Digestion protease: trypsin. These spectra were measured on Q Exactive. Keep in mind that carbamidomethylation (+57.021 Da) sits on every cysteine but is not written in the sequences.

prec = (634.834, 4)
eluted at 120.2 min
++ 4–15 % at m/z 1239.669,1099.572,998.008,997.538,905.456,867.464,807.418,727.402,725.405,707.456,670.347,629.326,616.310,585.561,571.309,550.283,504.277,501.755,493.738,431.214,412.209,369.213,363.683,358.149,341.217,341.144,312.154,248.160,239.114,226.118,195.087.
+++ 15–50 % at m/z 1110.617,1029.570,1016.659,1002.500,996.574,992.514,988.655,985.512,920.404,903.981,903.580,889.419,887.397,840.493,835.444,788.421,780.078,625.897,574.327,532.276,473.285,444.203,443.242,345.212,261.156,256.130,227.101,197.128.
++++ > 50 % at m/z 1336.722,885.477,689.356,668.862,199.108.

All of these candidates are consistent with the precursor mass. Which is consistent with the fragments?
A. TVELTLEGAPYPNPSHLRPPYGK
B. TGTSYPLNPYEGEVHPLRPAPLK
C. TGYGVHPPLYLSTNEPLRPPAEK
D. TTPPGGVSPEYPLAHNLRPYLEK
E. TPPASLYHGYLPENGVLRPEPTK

Best fit: E

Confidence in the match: firm
Fragment assignments:
- 668.862: y12++
- 199.108: b2
- 1336.722: y12
- 780.078: y21+++
- 345.212: y3
- 840.493: y7
- 903.981: y16++
- 1110.617: y10
- 996.574: y9
- 256.130: int PAS
- 985.512: y17++
- 835.444: y15++
- 532.276: int PASLY
- 571.309: y5
- 341.144: int PEN
- 629.326: int PPASLY
- 1239.669: y11
- 358.149: int YHG
- 727.402: y6
- 725.405: y13++
- 905.456: b17++
- 248.160: y2
- 369.213: int PASL
Probably mixed in: GLLSDSMTDVPVDTGVAAR [z=3] - y5 473.285, y6 574.327, y7 689.356, y8 788.421, y9 885.477, b9 920.404, y11 1099.572